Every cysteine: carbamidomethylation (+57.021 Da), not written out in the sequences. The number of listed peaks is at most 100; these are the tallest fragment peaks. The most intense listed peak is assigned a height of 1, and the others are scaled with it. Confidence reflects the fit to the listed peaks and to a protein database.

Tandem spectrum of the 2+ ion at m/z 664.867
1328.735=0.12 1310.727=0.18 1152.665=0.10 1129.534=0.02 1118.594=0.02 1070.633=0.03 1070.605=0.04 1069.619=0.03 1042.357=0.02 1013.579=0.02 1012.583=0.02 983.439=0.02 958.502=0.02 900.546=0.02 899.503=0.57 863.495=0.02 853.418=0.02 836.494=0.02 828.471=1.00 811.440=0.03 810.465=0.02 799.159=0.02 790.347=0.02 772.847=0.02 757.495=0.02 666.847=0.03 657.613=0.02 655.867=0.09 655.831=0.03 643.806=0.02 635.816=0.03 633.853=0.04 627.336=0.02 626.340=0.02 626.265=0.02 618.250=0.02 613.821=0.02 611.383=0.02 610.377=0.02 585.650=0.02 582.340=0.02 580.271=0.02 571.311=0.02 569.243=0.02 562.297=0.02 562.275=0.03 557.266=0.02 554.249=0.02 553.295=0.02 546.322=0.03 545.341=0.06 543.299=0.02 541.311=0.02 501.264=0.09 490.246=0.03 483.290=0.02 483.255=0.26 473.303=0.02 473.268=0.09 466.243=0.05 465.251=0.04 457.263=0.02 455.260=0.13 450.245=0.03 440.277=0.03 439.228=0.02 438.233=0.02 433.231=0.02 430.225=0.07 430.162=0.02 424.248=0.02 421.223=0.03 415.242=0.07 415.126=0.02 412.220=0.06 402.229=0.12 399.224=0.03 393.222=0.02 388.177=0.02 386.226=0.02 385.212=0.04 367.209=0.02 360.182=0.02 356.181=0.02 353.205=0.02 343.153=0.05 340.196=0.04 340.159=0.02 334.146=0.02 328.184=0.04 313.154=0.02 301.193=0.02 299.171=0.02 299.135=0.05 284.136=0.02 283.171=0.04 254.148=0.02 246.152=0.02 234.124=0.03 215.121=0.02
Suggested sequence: TGTGLAPWLSVAR (very strong, 99%)
Formula: C60H97N17O17 | Explained intensity: 54% | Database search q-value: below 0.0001 | Source protein: ferredoxin--NADP(+) reductase (CCNA_03314, A0A0H3CCT2) | Residues: 167-179 | Organism: Caulobacter vibrioides | Observed mass: 1327.719 Da
Peak annotations: 246.152 y2 | 284.136 int(PW) | 299.135 b4-H2O | 402.229 a5 | 412.220 b5-H2O | 430.225 b5 | 473.268 a6 | 483.255 b6-H2O | 501.264 b6 | 545.341 y5 | 655.867 p-H2O++ | 810.465 y7-H2O | 811.440 y7-NH3 | 828.471 y7 | 899.503 y8 | 1012.583 y9 | 1013.579 y9 13C | 1069.619 y10 | 1152.665 y11-H2O

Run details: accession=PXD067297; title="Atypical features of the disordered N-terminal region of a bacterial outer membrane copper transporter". Source species: Caulobacter vibrioides NA1000. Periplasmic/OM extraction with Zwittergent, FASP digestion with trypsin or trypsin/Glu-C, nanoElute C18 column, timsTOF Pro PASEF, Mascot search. Sample conditions: strain: NA1000; medium: PYE. Cleavage enzyme: trypsin. The peptides were measured on timsTOF Pro.